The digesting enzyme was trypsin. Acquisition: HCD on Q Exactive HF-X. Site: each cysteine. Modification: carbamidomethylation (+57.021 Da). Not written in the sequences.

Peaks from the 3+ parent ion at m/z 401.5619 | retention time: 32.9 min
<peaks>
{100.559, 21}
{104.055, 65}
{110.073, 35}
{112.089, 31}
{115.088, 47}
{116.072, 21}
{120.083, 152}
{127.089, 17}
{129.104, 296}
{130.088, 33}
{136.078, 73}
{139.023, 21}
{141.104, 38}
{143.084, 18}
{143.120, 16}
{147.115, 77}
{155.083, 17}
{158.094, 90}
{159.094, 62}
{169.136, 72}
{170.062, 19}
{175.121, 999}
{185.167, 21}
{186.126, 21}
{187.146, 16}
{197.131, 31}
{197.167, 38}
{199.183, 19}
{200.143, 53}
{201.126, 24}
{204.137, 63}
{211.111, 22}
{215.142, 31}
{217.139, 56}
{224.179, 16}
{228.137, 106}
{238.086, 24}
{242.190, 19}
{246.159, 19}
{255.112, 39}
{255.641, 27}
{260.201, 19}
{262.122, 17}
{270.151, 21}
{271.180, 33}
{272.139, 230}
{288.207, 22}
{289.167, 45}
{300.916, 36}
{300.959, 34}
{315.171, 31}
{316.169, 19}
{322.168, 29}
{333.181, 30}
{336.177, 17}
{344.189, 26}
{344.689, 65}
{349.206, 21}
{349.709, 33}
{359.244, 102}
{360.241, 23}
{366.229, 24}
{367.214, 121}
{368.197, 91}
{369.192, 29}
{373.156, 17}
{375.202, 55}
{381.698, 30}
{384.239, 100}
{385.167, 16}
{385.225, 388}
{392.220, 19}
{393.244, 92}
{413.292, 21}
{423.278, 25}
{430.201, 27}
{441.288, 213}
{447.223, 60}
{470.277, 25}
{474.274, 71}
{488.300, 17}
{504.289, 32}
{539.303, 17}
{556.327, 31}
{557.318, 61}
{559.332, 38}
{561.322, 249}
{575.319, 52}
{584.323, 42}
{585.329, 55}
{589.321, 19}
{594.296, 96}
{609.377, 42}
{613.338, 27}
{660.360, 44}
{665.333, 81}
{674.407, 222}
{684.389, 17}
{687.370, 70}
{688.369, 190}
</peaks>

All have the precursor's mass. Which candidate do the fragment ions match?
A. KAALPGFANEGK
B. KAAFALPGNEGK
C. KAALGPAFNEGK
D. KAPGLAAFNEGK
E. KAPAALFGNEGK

C
The counts of b and y ions that match are 7 for A, 6 for B, 11 for C, 8 for D and 5 for E.

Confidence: confident, 99%
Assigned peaks: 120.083 immonium F | 127.089 b3-H2O^2 | 129.104 y1-H2O | 130.088 y1-NH3 | 147.115 y1 | 186.126 y2-H2O | 200.143 b2 | 204.137 y2 | 271.180 b3 | 315.171 y3-H2O | 333.181 y3 | 381.698 y7^2 | 413.292 a5 | 423.278 b5-H2O | 430.201 y4-NH3 | 441.288 b5 | 447.223 y4 | 594.296 y5 | 609.377 b7 | 665.333 y6